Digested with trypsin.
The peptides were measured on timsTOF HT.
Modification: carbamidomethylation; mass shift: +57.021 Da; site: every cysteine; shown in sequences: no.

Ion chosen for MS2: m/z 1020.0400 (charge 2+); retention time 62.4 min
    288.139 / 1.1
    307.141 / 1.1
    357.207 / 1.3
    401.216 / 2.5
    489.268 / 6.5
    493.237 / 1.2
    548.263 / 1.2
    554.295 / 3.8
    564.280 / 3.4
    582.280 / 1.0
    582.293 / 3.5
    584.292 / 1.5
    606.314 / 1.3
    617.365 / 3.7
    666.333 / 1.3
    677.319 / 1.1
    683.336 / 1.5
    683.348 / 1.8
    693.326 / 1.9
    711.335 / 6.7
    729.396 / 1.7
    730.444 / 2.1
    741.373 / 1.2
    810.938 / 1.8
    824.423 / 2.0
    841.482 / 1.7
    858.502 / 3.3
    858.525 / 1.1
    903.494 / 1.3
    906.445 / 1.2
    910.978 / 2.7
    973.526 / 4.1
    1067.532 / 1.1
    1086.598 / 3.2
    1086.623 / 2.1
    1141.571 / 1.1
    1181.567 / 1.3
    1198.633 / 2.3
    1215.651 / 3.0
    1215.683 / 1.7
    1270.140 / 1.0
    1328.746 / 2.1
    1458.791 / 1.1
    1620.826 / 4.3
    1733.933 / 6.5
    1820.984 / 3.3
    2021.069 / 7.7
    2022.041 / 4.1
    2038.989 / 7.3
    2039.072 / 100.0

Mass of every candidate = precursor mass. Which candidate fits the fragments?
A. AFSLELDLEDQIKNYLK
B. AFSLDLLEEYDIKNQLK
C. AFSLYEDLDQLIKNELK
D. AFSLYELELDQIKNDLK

Select D (AFSLYELELDQIKNDLK). b and y ion matches: 6 for A, 7 for B, 9 for C and 18 for D.

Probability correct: 0.99
What each peak is: b3-H2O 288.14, y3-H2O 357.21, b4-H2O 401.22, y4 489.27, a5 554.30, b5-H2O 564.28, b5 582.29, y5 617.37, a6 683.34, b6-H2O 693.33, b6 711.34, y12++ 729.40, y6 730.44, y13++ 810.94, b7 824.42, y7-NH3 841.48, y7 858.50, y15++ 910.98, y8 973.53, y9 1086.62, b10 1181.57, y10-NH3 1198.63, y10 1215.65, y11 1328.75, y13 1620.83, y14 1733.93, y15 1820.98, p 2039.07